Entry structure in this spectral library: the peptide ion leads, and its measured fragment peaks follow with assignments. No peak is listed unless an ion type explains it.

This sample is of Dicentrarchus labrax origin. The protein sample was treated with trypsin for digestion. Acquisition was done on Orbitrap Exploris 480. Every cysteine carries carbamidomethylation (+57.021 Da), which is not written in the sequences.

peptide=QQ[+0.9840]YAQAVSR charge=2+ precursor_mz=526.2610
	(136.0757 100) "immonium Y"
	(158.0931 3) "y1-NH3"
	(175.1190 21) "y1"
	(200.1028 6) "int. AQ"
	(207.1118 6) "int. YA-CO"
	(230.1137 19) "a2"
	(235.1075 4) "int. YA"
	(240.0978 29) "b2-H2O"
	(241.0799 11) "b2-NH3"
	(245.1244 8) "y2-NH3"
	(258.1087 14) "b2"
	(262.1507 23) "y2"
	(265.1186 7) "int. Q[+0.9840]Y-CO"
	(271.1401 3) "int. AQA"
	(271.6559 5) "y5-H2O^2"
	(293.1136 4) "int. Q[+0.9840]Y"
	(361.2191 18) "y3"
	(363.1670 4) "int. YAQ"
	(403.1626 11) "b3-H2O"
	(404.1457 25) "b3-NH3"
	(432.2566 53) "y4"
	(474.1991 4) "b4-H2O"
	(475.1824 9) "b4-NH3"
	(517.2568 87) "prec-H2O^2"
	(542.3023 4) "y5-H2O"
	(543.2903 14) "y5-NH3"
	(560.3151 44) "y5"
	(602.2623 4) "b5-H2O"
	(603.2469 3) "b5-NH3"
	(614.3292 7) "y6-NH3"
	(631.3509 60) "y6"
	(673.2953 4) "b6-H2O"
	(777.3917 3) "y7-NH3"
	(794.4160 80) "y7"
	(923.4579 13) "y8"
Certainty: high